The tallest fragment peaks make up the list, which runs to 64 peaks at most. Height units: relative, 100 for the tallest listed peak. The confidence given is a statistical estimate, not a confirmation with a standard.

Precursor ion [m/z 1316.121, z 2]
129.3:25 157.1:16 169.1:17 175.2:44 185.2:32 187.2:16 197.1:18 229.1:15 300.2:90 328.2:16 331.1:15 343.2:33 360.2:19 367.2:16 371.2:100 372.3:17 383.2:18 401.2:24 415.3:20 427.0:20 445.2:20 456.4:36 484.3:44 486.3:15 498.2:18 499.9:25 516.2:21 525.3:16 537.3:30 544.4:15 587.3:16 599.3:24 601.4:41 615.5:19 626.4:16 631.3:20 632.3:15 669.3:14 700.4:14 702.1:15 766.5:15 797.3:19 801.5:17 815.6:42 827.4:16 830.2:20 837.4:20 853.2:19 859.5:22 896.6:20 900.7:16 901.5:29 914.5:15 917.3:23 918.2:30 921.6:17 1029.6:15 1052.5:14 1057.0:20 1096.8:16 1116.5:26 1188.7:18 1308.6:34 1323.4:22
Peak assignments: 175.2: y1 +R | 601.4: y5 | 901.5: y9 | 1116.5: y11 +NT | 859.5: y16^2 | 185.2: b2 +AL | 300.2: b3 +D | 371.2: b4 +A | 484.3: b5 +L | 599.3: b6 +D | 700.4: b7 +T | 815.6: b8 +D | 914.5: b9 +V | 797.3: b8-18 | 343.2: a4 | 456.4: a5 | 157.1: y1-18 or a2 | 372.3: b4+i
Potential peptides:
- ALDALDTDVPVYLENTAGGDHAM(+15.99)AR [confident]
Modified residues: oxidation on M23 | Formula: C111H175N31O41S | Calculated mass: 2630.2282 Da | Intensity explained: 43% | Cleavages seen: 12 of 24 | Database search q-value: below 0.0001 | From protein: Endonuclease IV (MSMEG_1383, A0QS81) | Location: 115-139 | Species: Mycolicibacterium smegmatis

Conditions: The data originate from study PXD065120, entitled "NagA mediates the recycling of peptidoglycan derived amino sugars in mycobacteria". Organism: Mycolicibacterium smegmatis. The sample: material: whole cells; medium: Middlebrook 7H9; time: mid-exponential phase (OD600 0.8); genotype: wild type. Protein digestion was performed with trypsin. Data acquired on Orbitrap Fusion. Expect fragment mass errors of up to 0.5 m/z.